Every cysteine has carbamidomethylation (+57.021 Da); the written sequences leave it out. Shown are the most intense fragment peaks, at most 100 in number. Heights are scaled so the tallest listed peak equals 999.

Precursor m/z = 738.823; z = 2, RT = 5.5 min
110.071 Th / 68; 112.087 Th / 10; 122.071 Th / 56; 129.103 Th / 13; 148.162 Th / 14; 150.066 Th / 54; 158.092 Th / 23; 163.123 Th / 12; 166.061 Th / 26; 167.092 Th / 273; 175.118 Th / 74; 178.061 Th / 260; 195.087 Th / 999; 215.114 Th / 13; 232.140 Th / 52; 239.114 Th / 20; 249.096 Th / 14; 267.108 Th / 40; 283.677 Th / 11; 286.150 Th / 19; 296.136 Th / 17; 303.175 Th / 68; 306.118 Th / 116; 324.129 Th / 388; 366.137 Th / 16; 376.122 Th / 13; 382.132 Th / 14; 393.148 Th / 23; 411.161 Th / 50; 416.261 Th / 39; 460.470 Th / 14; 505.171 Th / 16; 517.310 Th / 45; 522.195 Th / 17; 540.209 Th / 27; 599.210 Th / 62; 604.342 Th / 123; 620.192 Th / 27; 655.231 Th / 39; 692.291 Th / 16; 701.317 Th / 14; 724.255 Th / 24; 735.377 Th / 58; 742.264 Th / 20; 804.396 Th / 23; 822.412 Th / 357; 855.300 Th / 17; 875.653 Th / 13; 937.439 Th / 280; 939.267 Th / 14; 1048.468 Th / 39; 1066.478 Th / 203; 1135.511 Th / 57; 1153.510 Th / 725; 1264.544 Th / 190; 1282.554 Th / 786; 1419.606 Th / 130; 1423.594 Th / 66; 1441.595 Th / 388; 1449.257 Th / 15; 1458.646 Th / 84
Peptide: GHESEDSMSTLAGR (prob. 99%)
Formula: C57H93N19O25S
Matched intensity: 82%
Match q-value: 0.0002
Precursor neutral mass: 1475.631 Da
Residues whose order the peaks leave open: none
Assigned peaks: y1 (175.118) | y2 (232.140) | y3 (303.175) | y4 (416.261) | y5 (517.310) | y6 (604.342) | y7 (735.377) | y8 (822.412) | y9 (937.439) | y10 (1066.478) | y11 (1153.510) | y12 (1282.554) | y13 (1419.606) | b2 (195.087) | b3 (324.129) | b4 (411.161) | b5 (540.209) | b6 (655.231) | b7 (742.264) | y1-NH3 (158.092) | y2-NH3 (215.114) | y3-NH3 (286.150) | y8-H2O (804.396) | y10-H2O (1048.468) | y11-H2O (1135.511) | y12-H2O (1264.544) | b3-H2O (306.118) | b4-H2O (393.148) | b5-H2O (522.195) | b7-H2O (724.255) | b8-H2O (855.300) | a2 (167.092) | a3 (296.136) | internal HE-CO (239.114) | internal HE-H2O (249.096) | internal HE (267.108) | H immonium (110.071) | R-NH3 immonium (112.087)

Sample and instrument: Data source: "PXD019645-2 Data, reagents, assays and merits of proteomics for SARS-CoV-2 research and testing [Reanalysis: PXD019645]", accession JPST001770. Enzymatic digestion was performed using trypsin. Instrument for these spectra: Orbitrap Fusion Lumos.